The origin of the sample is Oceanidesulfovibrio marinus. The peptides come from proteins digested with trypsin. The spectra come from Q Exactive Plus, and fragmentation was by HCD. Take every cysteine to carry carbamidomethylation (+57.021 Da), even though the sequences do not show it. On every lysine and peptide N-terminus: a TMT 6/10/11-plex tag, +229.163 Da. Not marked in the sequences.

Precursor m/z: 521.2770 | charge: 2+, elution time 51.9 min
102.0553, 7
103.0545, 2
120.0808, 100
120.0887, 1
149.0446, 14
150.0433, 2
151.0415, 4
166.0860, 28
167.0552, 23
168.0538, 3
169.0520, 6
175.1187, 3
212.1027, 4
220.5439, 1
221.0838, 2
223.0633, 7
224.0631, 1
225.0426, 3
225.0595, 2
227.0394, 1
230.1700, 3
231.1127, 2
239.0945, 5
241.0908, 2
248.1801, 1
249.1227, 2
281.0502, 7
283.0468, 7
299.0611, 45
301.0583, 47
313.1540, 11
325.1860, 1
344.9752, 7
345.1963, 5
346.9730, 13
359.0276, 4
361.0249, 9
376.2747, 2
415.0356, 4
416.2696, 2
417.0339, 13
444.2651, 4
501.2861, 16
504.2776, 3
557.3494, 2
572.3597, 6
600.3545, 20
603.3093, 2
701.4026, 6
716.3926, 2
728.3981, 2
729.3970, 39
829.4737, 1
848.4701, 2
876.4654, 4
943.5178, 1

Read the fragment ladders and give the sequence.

The precursor, m/z 521.2770 with charge state 2+, has neutral mass 1040.539 Da.

With a proton (1.007) as the starting point, the b ladder from the N-terminus reads:
b1 345.1963: +344.1890 = D with the terminal +229.16
b2 444.2651: +99.0688 = V
b3 501.2861: +57.0210 = G
b4 600.3545: +99.0684 = V
b5 729.3970: +129.0425 = E
b6 876.4654: +147.0684 = F
Delta (MH+ - H2O - last b): 147.07 = F

We match the spectrum to DVGVEFF, calculated mass 1040.538 Da.

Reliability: very high, 98%
Fragment assignments: 102.06 is immonium E, 120.08 is immonium F, 166.09 is y1, 230.17 is whole tag, 313.15 is y2, 345.20 is b1, 416.27 is a2, 444.27 is b2, 501.29 is b3, 572.36 is a4, 600.35 is b4, 701.40 is a5, 729.40 is b5, 848.47 is a6, 876.47 is b6